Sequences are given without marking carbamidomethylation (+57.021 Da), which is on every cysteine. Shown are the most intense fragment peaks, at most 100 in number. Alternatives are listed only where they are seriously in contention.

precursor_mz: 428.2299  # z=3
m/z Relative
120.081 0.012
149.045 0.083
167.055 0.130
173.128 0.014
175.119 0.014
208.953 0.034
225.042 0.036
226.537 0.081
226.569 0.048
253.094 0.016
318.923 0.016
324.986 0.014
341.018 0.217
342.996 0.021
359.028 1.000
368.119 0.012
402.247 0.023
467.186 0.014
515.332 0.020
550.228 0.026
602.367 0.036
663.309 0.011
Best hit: HDDVTISLLNR [90%]
Modified residues: none; Elemental formula: C54H91N17O19; Precursor error: +0.1 ppm; Explained intensity: 9%; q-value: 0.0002; Source protein: FMN hydroxy acid dehydrogenase domain-containing protein (FOMPIDRAFT_1023862, S8E6K3); Position in protein: 170-180; Order taken from the database: H1-D2, T5-I6, L9-N10
Fragment assignments:
y1+ 175.119
y3+ 402.247
y4+ 515.332
y5+ 602.367
b2+ 253.094
b3+ 368.119
b4+ 467.186
b5-H2O+ 550.228
b6-H2O+ 663.309

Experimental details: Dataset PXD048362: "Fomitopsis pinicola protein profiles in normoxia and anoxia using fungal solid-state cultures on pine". Sampled organism(s): Fomitopsis pinicola. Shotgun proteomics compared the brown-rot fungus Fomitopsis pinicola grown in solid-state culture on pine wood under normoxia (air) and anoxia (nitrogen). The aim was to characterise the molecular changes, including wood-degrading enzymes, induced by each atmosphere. Digested with trypsin. Note that the instrument was Orbitrap Exploris 480.